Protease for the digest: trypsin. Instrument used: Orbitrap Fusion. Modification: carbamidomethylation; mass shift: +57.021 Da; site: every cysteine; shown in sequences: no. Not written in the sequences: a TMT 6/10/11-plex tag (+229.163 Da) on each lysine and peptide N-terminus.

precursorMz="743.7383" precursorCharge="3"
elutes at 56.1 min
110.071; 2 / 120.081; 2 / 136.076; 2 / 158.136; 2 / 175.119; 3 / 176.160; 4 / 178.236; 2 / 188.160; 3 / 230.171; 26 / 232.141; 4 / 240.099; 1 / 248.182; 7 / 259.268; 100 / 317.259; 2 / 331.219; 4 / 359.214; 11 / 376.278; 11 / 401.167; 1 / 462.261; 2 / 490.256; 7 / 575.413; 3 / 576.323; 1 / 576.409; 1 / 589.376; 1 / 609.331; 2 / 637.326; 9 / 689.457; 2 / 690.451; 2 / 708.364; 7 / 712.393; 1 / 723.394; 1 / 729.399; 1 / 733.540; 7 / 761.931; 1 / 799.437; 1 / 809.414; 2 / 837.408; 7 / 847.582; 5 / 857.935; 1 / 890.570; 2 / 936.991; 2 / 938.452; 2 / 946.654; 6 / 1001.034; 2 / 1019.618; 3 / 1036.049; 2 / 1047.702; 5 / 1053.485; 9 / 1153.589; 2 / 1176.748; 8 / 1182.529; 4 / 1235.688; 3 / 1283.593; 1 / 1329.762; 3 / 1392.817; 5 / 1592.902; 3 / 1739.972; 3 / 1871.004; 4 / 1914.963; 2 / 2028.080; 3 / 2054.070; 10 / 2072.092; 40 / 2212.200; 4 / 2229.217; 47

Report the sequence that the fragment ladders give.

The neutral mass calculated from the precursor m/z 743.7383 and charge 3+ is 2228.193 Da.

The y series is read from the C-terminus and starts from water plus a proton (19.018):
y1 376.278: +357.260 = K(+229.16)
y2 733.540: +357.262 = K(+229.16)
y3 847.582: +114.042 = N
y4 946.654: +99.072 = V
y5 1047.702: +101.048 = T
y6 1176.748: +129.046 = E
y8 1392.817: +216.069 = a gap that fits D + T, or E + S (order open)
y10 1592.902: +200.085 = a gap that fits A + E (order open)
y11 1739.972: +147.070 = F
y12 1871.004: +131.032 = M
From the end of the y ladder to the whole peptide (MH+): 358.20 = E with the terminal +229.16

From the N-terminus, the b series, with one proton (1.007) as its origin:
b1 359.214: +358.207 = E with the terminal +229.16
b2 490.256: +131.042 = M
b3 637.326: +147.070 = F
b4 708.364: +71.038 = A
b5 837.408: +129.044 = E
b6 938.452: +101.044 = T
b7 1053.485: +115.033 = D
b8 1182.529: +129.044 = E

The peptide comes out as EMFAETDETVNKK, calculated mass 2228.197 Da.

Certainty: secure, 99%
Labelled peaks: 2229.217 = parent; 230.171 = whole tag; 359.214 = b1; 376.278 = y1; 637.326 = b3; 1053.485 = b7; 1176.748 = y6; 708.364 = b4; 490.256 = b2; 733.540 = y2; 837.408 = b5; 946.654 = y4; 847.582 = y3; 1047.702 = y5; 1392.817 = y8; 1182.529 = b8; 1871.004 = y12; 331.219 = a1; 1592.902 = y10; 1739.972 = y11; 120.081 = Imm-F; 609.331 = a3; 462.261 = a2; 938.452 = b6; 809.414 = a5